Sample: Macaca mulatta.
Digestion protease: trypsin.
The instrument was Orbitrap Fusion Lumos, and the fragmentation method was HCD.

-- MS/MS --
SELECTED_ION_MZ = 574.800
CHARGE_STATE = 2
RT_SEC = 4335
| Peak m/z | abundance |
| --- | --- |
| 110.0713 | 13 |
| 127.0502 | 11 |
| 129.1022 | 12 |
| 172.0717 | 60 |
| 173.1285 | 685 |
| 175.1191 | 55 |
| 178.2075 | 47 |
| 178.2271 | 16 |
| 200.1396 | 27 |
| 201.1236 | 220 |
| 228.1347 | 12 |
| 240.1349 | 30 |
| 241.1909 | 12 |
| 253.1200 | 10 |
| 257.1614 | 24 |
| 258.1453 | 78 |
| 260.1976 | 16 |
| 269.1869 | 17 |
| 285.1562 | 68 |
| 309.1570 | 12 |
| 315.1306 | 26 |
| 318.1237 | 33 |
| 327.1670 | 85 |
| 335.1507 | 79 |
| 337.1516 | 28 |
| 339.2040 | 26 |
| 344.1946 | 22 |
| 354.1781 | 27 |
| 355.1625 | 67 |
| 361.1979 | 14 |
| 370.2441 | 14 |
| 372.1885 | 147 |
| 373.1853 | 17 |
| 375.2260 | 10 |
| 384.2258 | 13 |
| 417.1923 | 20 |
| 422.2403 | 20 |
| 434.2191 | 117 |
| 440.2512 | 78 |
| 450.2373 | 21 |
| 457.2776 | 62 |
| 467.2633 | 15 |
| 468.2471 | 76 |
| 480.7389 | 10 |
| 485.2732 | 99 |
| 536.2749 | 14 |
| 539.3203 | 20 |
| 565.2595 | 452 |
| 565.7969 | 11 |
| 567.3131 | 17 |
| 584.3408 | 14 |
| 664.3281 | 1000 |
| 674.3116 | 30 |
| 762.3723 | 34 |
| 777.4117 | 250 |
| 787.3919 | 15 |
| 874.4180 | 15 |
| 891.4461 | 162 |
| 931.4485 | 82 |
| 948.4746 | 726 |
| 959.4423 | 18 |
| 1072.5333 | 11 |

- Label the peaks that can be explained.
  int(GN) (172.07) | a2 (173.13) | y1 (175.12) | int(NI-CO) (200.14) | b2 (201.12) | int(NI) (228.13) | b3-H2O (240.13) | b3 (258.15) | int(LGN) (285.16) | y2-NH3 (318.12) | y2 (335.15) | a4 (344.19) | b4-H2O (354.18) | b4-NH3 (355.16) | b4 (372.19) | int(GNIV) (384.23) | y3-NH3 (417.19) | y3 (434.22) | a5 (457.28) | b5-H2O (467.26) | b5-NH3 (468.25) | b5 (485.27) | y4 (565.26) | precursor-H2O 2+ (565.80) | b6-NH3 (567.31) | b6 (584.34) | y5 (664.33) | y6 (777.41) | y8-NH3 (931.45) | y8 (948.47)

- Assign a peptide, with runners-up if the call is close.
  SLGNIVMVC(cam)R
ID confidence: 99%
Other contenders: none in contention

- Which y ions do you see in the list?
  y1, y2, y3, y4, y5, y6 and y8.

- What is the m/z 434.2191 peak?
  The peak at m/z 434.2191 is the ion y3, which here means the last 3 residues (VCR), charge 1+.

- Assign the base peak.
  At m/z 664.3281 the ion is y5, which denotes the last 5 residues (VMVCR), charge 1+.

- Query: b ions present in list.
  b2, b3, b4, b5 and b6.